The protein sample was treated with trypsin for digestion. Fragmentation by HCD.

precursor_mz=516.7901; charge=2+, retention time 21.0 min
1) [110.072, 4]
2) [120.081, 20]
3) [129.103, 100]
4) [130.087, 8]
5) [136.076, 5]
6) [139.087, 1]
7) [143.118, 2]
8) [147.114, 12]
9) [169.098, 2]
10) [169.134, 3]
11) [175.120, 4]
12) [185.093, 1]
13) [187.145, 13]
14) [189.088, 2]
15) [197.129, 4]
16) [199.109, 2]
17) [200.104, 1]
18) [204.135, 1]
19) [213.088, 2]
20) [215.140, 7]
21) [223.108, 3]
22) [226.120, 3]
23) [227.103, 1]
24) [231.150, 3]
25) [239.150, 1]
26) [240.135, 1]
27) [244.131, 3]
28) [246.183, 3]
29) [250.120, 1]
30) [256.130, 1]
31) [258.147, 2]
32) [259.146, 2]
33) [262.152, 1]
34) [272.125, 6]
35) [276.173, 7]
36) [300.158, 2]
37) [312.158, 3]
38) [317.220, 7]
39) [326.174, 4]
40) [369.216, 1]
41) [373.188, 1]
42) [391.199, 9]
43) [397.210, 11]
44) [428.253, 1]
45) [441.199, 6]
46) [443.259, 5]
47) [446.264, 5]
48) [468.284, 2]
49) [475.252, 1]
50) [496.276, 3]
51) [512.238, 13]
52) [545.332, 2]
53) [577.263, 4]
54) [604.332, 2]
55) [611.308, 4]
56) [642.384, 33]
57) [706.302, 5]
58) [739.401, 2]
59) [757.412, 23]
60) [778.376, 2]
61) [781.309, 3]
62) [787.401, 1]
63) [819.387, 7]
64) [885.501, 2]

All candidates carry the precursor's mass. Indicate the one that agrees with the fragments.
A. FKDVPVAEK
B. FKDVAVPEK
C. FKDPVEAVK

The answer is C.

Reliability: 99%
Assignments: 120.081 imm. F, 129.103 y1-H2O, 130.087 y1-NH3, 147.114 y1, 246.183 y2, 259.146 b2-NH3, 276.173 b2, 300.158 internal VEA, 312.158 internal DPV, 317.220 y3, 326.174 internal PVE, 373.188 b3-H2O, 391.199 b3, 397.210 internal PVEA, 428.253 y4-H2O, 441.199 internal DPVE, 443.259 y8++, 446.264 y4, 496.276 internal PVEAV, 545.332 y5, 642.384 y6, 739.401 y7-H2O, 757.412 y7, 787.401 b7, 885.501 y8